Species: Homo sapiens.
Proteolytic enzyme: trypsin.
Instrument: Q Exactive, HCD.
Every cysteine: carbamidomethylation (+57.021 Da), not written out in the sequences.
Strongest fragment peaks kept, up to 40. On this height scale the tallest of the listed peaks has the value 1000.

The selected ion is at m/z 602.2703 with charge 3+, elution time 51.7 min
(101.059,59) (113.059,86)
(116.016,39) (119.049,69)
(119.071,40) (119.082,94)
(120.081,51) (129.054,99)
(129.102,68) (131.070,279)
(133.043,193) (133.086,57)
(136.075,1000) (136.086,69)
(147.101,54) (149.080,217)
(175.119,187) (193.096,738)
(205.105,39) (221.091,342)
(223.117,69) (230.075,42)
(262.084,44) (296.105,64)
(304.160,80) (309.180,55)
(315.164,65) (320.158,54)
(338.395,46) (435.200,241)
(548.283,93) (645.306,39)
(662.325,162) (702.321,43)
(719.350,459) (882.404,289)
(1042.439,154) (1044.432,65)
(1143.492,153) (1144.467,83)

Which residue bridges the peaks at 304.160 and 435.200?
The interval measures 131.040 and matches methionine (M), residue mass 131.040.

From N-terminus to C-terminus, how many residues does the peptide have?
It contains 16 residues.

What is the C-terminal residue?
Arginine (R).

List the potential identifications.
GYVGDGLTCYGNIMER (99%)

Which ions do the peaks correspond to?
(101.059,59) [?] (113.059,86) [?]
(116.016,39) [?] (119.049,69) [?]
(119.071,40) [?] (119.082,94) [?]
(120.081,51) [?] (129.054,99) [?]
(129.102,68) [?] (131.070,279) [?]
(133.043,193) [immonium C(cam)] (133.086,57) [?]
(136.075,1000) [immonium Y] (136.086,69) [?]
(147.101,54) [?] (149.080,217) [?]
(175.119,187) [y1] (193.096,738) [a2]
(205.105,39) [?] (221.091,342) [b2]
(223.117,69) [?] (230.075,42) [internal GDG]
(262.084,44) [internal TC] (296.105,64) [?]
(304.160,80) [y2] (309.180,55) [?]
(315.164,65) [?] (320.158,54) [b3]
(338.395,46) [?] (435.200,241) [y3]
(548.283,93) [y4] (645.306,39) [y5-NH3]
(662.325,162) [?] (702.321,43) [y6-NH3]
(719.350,459) [y6] (882.404,289) [y7]
(1042.439,154) [y8] (1044.432,65) [?]
(1143.492,153) [?] (1144.467,83) [?]

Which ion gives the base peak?
m/z 136.075 is labelled immonium Y, which refers to the immonium ion of tyrosine.